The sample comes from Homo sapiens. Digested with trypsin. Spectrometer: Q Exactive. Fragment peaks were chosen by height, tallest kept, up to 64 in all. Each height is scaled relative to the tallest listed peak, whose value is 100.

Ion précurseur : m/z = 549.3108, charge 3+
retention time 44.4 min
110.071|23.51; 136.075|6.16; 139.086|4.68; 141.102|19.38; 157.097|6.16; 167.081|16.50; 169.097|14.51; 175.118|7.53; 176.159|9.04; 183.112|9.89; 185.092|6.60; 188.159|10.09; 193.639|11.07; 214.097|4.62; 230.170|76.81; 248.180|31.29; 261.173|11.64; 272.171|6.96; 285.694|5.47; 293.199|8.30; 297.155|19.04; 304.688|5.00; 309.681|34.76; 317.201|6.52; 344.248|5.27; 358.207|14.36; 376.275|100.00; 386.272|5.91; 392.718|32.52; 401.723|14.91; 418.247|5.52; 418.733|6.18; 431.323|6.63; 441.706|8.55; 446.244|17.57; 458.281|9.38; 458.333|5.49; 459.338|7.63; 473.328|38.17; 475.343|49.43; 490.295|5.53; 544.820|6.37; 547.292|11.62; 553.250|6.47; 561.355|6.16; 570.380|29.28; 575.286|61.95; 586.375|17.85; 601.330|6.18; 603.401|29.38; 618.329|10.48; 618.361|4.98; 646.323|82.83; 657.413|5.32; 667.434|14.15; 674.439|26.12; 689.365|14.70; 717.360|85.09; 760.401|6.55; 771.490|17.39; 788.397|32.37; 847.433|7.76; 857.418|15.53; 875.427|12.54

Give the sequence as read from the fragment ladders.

The neutral mass is 1644.911 Da for the 3+ precursor at m/z 549.3108.

Reading from the C-terminal end, the y series starts at water plus a proton (19.018):
y1 376.275: +357.257 = K(+229.16)
y2 475.343: +99.068 = V
y3 603.401: +128.058 = Q
y4 674.439: +71.038 = A
y5 771.490: +97.051 = P
Subtracting the last y ion from MH+: 874.43 = an unresolved gap

b ladder, starting at 1.007 for a proton, read from the N-terminus:
b1 317.201: +316.194 = S with the terminal +229.16
b2 446.244: +129.043 = E
b3 575.286: +129.042 = E
b4 646.323: +71.037 = A
b5 717.360: +71.037 = A
b6 788.397: +71.037 = A
b7 875.427: +87.030 = S

Peptide match [TMT6plex]-SEEAAASPAQVK[TMT6plex]; calc. mass 1644.909 Da.

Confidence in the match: 99%
Matched peaks: 141.102 -> PA-CO internal, 157.097 -> SP-CO internal, 167.081 -> SP-H2O internal, 169.097 -> PA internal, 185.092 -> SP internal, 230.170 -> cleaved tag, 297.155 -> PAQ internal, 317.201 -> b1, 376.275 -> y1, 418.247 -> a2, 446.244 -> b2, 475.343 -> y2, 547.292 -> a3, 575.286 -> b3, 586.375 -> y3-NH3, 603.401 -> y3, 618.329 -> a4, 646.323 -> b4, 657.413 -> y4-NH3, 674.439 -> y4, 689.365 -> a5, 717.360 -> b5, 760.401 -> a6, 771.490 -> y5, 788.397 -> b6, 847.433 -> a7, 857.418 -> b7-H2O, 875.427 -> b7